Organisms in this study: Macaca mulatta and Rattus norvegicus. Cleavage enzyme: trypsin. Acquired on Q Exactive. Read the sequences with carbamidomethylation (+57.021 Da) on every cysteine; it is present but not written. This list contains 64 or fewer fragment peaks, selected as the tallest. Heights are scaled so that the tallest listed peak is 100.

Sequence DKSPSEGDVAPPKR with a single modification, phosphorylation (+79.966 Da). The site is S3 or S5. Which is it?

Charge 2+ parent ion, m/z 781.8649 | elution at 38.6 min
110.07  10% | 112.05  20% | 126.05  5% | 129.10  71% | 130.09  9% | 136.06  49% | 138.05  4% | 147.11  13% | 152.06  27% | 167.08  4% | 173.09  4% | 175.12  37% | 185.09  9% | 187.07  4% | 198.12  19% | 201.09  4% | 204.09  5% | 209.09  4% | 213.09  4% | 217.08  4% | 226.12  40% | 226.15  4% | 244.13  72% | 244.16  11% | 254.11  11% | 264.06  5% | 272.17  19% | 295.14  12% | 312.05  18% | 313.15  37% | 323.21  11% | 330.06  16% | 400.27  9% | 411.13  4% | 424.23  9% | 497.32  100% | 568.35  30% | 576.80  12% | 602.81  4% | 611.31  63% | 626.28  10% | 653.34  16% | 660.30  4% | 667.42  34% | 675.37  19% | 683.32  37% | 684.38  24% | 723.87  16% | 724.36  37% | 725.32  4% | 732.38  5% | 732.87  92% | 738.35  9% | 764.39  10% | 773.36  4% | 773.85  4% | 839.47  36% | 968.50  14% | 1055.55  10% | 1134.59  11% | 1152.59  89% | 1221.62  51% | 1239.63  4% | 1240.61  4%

Looking at y11++ at 576.80, y10 at 1055.55 and y11 at 1152.59, the match is with S3, not with S5. Modification site S3, peptide DKS[Phospho]PSEGDVAPPKR.

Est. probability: 99%
Matched peaks:
y1: 175.12
y3: 400.27
y4: 497.32
y5: 568.35
y6: 667.42
y8: 839.47
y9: 968.50
y10: 1055.55
y11: 1152.59
y11++: 576.80
y12++: 660.30
b2: 244.13
b3: 411.13
y11-H2O: 1134.59
y12-H3PO4: 1221.62
y12-H3PO4++: 611.31
y13-H3PO4++: 675.37
b2-H2O: 226.12
b3-H3PO4: 313.15
b6-H3PO4: 626.28
p-H3PO4++: 732.87
int(PS-H2O): 167.08
int(PS): 185.09
int(EG): 187.07
int(SE): 217.08
int(PK): 226.15
int(PPK): 323.21